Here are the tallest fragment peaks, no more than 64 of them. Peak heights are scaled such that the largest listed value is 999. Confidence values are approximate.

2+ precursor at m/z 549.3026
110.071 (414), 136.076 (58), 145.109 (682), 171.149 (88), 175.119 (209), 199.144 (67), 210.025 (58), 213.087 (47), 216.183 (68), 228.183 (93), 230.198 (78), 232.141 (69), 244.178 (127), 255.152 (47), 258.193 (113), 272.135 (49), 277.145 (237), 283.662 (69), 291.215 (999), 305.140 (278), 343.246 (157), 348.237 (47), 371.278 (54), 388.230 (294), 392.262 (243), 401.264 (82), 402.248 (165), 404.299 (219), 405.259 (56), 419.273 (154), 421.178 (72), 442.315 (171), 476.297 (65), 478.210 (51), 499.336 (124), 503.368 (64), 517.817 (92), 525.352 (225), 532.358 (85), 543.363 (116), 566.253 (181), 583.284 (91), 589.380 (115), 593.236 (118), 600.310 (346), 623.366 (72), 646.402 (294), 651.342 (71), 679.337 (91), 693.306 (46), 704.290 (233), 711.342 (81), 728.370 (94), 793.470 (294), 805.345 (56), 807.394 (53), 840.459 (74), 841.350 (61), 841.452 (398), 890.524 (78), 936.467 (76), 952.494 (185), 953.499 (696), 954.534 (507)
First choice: [+144.1021]-C[+57.0215]FGGLQK[+144.1021] (99%)
PTMs: an iTRAQ 4-plex tag on the N-terminus, carbamidomethylation on C1 and an iTRAQ 4-plex tag on K7 | Calculated mass: 1096.5943 Da | Error: -3.3 ppm | Intensity explained: 35% | Backbone bonds with an ion: 6 of 6 | Order not shown by the fragments: none
Labelled peaks: y1 at 291.215 | y2 at 419.273 | y3 at 532.358 | y4 at 589.380 | y5 at 646.402 | y6 at 793.470 | b1 at 305.140 | b4 at 566.253 | b5 at 679.337 | b6 at 807.394 | y2-H2O at 401.264 | y2-NH3 at 402.248 | a1 at 277.145 | a5 at 651.342 | intact tag at 145.109

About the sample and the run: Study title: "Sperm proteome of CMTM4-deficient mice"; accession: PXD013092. Taxonomy: Mus musculus. Recorded for this sample: material: sperm; itraq mix: Cmtm4 knockout and wild type. The sample was digested using trypsin. Spectra were acquired on Q Exactive.